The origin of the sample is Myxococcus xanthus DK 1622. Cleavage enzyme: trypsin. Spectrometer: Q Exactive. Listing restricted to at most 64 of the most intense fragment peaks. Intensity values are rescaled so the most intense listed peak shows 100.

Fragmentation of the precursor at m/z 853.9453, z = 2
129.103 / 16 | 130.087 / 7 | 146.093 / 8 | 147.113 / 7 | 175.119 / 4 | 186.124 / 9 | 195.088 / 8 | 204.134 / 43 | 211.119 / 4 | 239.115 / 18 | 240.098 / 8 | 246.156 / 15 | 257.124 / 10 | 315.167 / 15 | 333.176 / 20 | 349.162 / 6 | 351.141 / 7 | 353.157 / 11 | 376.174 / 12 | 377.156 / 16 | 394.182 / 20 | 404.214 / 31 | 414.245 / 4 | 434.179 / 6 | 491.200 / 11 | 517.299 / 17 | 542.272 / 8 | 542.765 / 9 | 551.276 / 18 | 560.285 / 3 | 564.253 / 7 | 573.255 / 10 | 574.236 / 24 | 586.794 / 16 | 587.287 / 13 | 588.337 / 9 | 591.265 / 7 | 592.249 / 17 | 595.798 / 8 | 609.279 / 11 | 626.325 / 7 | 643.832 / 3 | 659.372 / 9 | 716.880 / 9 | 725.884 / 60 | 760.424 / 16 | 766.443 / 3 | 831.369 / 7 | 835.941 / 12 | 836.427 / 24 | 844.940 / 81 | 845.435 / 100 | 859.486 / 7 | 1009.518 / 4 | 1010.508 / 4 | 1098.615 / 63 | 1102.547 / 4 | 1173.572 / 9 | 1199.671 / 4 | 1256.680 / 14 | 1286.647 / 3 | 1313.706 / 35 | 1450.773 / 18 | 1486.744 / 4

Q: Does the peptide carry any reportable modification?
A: The answer is no.

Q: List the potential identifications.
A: QQHGGTPAAVTAALAEGK [secure, 99%]

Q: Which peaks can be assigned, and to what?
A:
m/z 129.103: y1-H2O
m/z 130.087: y1-NH3
m/z 147.113: y1
m/z 186.124: y2-H2O
m/z 195.088: int HG
m/z 204.134: y2
m/z 239.115: b2-H2O
m/z 240.098: b2-NH3
m/z 257.124: b2
m/z 315.167: y3-H2O
m/z 333.176: y3
m/z 353.157: int HGGT
m/z 376.174: b3-H2O
m/z 377.156: b3-NH3
m/z 394.182: b3
m/z 404.214: y4
m/z 434.179: b4-NH3
m/z 491.200: b5-NH3
m/z 517.299: y5
m/z 551.276: b12-H2O++
m/z 560.285: b12++
m/z 586.794: b13-H2O++
m/z 587.287: b13-NH3++
m/z 588.337: y6
m/z 591.265: b6-H2O
m/z 592.249: b6-NH3
m/z 595.798: b13++
m/z 609.279: b6
m/z 643.832: b14-NH3++
m/z 659.372: y7
m/z 716.880: y16-H2O++
m/z 725.884: y16++
m/z 760.424: y8
m/z 831.369: b9-NH3
m/z 844.940: precursor-H2O++
m/z 845.435: precursor-NH3++
m/z 859.486: y9
m/z 1098.615: y12
m/z 1173.572: b13-NH3
m/z 1199.671: y13
m/z 1256.680: y14
m/z 1286.647: b14-NH3
m/z 1313.706: y15
m/z 1450.773: y16
m/z 1486.744: b16-NH3

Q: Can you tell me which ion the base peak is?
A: The signal at m/z 845.435 corresponds to precursor-NH3++, namely the whole peptide after loss of ammonia.

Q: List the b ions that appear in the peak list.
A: b2, b3, b6, b12 and b13.

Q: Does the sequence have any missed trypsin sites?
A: The peptide contains none.

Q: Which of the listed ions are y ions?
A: y1, y2, y3, y4, y5, y6, y7, y8, y9, y12, y13, y14, y15 and y16.